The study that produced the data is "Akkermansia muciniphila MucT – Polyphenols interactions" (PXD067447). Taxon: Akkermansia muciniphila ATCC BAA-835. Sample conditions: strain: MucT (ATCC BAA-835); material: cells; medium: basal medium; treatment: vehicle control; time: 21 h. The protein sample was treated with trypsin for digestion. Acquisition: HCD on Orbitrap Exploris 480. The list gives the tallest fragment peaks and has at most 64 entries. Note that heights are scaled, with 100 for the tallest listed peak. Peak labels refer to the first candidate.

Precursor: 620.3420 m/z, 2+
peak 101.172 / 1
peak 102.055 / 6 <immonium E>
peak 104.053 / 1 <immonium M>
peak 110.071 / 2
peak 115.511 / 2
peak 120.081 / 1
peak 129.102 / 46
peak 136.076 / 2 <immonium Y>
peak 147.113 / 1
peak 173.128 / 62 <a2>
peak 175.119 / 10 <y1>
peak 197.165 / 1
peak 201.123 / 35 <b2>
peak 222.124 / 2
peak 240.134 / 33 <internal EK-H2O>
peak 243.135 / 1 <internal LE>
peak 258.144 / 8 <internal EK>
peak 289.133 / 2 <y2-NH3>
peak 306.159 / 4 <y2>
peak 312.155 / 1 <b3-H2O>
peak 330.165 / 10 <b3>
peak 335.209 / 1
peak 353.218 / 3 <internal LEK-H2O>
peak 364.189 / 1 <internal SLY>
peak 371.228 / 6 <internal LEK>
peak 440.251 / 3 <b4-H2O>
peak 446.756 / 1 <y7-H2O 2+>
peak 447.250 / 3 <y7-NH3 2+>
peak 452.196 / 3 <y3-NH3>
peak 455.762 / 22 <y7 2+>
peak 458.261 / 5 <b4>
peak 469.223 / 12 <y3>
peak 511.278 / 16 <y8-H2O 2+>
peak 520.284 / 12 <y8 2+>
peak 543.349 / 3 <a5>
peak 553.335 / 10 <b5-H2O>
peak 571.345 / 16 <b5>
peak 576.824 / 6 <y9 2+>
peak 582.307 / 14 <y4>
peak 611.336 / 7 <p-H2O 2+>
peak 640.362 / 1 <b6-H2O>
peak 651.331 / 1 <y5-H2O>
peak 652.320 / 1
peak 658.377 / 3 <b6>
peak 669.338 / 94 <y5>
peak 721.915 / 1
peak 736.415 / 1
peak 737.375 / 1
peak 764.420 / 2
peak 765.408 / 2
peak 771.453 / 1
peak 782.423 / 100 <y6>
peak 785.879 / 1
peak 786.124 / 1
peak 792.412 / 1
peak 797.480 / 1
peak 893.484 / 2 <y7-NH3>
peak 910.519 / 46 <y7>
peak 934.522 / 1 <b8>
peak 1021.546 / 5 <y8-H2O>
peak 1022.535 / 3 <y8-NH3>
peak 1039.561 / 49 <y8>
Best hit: SLEKLSLYMR, 99%
Mods: none
Formula: C55H94N14O16S
Precursor error: +0.1 ppm
Matched intensity: 90%
From protein: Uncharacterized protein (Amuc_1102, B2UR43)
Measured neutral mass: 1238.669 Da
Cleavage: one end was not made by the enzyme
Order not shown by the fragments: none